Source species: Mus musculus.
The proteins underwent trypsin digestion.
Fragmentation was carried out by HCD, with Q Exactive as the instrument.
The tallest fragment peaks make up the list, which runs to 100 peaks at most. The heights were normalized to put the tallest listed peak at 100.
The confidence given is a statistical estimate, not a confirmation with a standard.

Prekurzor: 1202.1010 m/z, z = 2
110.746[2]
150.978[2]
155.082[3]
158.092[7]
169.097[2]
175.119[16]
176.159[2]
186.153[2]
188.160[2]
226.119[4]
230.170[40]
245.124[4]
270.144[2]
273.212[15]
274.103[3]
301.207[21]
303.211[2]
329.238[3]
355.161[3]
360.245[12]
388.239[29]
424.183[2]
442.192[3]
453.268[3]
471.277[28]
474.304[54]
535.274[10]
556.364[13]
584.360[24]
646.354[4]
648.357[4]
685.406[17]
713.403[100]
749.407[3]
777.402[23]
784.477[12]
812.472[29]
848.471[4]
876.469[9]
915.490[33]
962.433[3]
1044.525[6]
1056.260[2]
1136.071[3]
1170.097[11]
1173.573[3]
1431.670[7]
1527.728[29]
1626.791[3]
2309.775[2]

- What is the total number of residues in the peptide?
  21 residues.

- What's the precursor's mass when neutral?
  2402.187 Da, which is the difference m/z − 1.00728 multiplied by 2.

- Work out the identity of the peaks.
  175.12 y1+ +R, 474.30 y4+ +LVS, 646.35 y6+ +GD, 915.49 y9+ +PAT, 1044.53 y10+ +E, 1173.57 y11+ +E, 1527.73 y15+, 1626.79 y16+ +V, 301.21 b1+ +[TMT6plex]-A, 388.24 b2+ +S, 535.27 b3+ +M[Oxidation], 648.36 b4+ +L, 777.40 b5+ +E, 876.47 b6+ +V, 158.09 y1-NH3+, 245.12 y2-NH3+, 471.28 b3-CH4SO+, 584.36 b4-CH4SO+, 713.40 b5-CH4SO+, 812.47 b6-CH4SO+, 273.21 a1+, 360.25 a2+, 749.41 a5+, 848.47 a6+, 1170.10 prec-CH4SO++, 155.08 internal-PG, 169.10 internal-PA, 226.12 internal-PGA, 270.14 internal-PAT, 274.10 internal-TGD, 355.16 internal-PGAE, 442.19 internal-PATGD, 230.17 whole tag

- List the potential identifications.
  [TMT6plex]-ASM[Oxidation]LEVPGAEEEPATGDLVSR, probability 99%

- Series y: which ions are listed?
  y1, y4, y6, y9, y10, y11, y15 and y16.

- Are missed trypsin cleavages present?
  Missed cleavages: none.

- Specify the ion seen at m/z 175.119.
  For m/z 175.119, the assignment is y1+: the last residue (R), charge 1+.